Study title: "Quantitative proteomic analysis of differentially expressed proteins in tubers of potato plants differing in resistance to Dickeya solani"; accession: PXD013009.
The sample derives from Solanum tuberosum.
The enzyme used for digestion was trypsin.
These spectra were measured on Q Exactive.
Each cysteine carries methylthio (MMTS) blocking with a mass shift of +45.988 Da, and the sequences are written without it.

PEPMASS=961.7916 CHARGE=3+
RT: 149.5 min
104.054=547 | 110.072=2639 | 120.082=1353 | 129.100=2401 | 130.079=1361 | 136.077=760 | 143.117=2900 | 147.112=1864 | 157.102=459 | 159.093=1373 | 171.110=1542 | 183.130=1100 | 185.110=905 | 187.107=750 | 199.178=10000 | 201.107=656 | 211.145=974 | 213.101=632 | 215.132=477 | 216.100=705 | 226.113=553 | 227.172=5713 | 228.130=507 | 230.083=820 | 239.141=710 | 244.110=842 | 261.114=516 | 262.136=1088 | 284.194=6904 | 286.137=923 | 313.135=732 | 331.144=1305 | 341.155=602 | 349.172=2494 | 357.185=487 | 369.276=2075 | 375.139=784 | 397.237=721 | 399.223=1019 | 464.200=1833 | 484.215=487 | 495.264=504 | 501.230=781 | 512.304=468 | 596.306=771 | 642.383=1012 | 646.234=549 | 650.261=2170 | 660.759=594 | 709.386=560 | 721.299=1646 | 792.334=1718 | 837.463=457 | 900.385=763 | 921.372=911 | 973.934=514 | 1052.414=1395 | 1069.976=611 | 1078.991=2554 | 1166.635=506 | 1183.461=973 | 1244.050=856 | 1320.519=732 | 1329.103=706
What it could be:
1. LLGIDNTPLFHTLQHMMEAAGEDSDK [firm]
Elemental formula: C124H195N33O42S2
Calculated mass: 2882.3579 Da
Share of listed intensity explained: 71%
Cleavages seen: 18 of 25
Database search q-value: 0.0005
Measured neutral mass: 2882.353 Da
Peak identities:
147.112: y(1) +K
262.136: y(2) +D
349.172: y(3) +S
464.200: y(4) +D
650.261: y(6) +GE
721.299: y(7) +A
792.334: y(8) +A
921.372: y(9) +E
1052.414: y(10) +M
1183.461: y(11) +M
1320.519: y(12) +H
660.759: y(12)²⁺
900.385: y(16)²⁺
973.934: y(17)²⁺ +F
1078.991: y(19)²⁺ +PL
1244.050: y(22)²⁺ +DNT
1329.103: y(24)²⁺ +GI
227.172: b(2) +LL
284.194: b(3) +G
512.304: b(5) +ID
129.100: y(1)-H2O
1069.976: y(19)-H2O²⁺
709.386: b(7)-H2O
199.178: a(2)
143.117: int. LG-CO
171.110: int. LG
211.145: int. PL
286.137: int. GID
399.223: int. LGID
104.054: M immonium
110.072: H immonium
120.082: F immonium